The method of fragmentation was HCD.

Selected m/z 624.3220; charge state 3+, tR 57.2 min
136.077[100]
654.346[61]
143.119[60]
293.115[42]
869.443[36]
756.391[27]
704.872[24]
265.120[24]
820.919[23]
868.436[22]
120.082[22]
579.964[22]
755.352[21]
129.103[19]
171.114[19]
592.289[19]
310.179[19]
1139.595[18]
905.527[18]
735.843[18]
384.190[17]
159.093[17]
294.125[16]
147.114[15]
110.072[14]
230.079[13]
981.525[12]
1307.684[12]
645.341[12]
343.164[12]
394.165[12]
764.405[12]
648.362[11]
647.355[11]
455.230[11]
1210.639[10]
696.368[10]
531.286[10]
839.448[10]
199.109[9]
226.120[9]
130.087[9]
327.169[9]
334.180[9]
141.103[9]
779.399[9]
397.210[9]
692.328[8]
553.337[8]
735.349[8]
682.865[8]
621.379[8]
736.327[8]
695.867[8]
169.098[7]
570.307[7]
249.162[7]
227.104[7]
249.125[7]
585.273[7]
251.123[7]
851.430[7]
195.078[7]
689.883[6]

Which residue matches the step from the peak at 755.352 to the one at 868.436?
A difference of 113.084 is observed; it matches leucine or isoleucine (L/I), residue mass 113.084.

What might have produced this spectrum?
GIYETPAGTILYHAHLD (high, 99%)

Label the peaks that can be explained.
imm(H) at 110.072, imm(Y) at 136.077, PA-CO internal at 141.103, a2 at 143.119, PA internal at 169.098, b2 at 171.114, TP internal at 199.109, PAG internal at 226.120, YE-CO internal at 265.120, YE internal at 293.115, TPAG internal at 327.169, b3 at 334.180, y3 at 384.190, YET internal at 394.165, y4 at 455.230, PAGTIL internal at 553.337, y10(2+) at 570.307, y5 at 592.289, y12-H2O(2+) at 645.341, y12(2+) at 654.346, y13-H2O(2+) at 695.867, y13-H2O(2+) isotope at 696.368, y13(2+) at 704.872, y6 at 755.352, y7 at 868.436, y8 at 981.525, y10 at 1139.595, y11 at 1210.639, y12 at 1307.684

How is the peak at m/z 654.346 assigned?
The peak at m/z 654.346 is y12(2+): the last 12 residues (PAGTILYHAHLD), charge 2+.

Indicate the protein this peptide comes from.
Argininosuccinate synthase (ASS1, P00966), residues 280 to 296.

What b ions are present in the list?
b2 and b3.

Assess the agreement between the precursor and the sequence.
The expected m/z is 624.3160, making the error +9.6 ppm.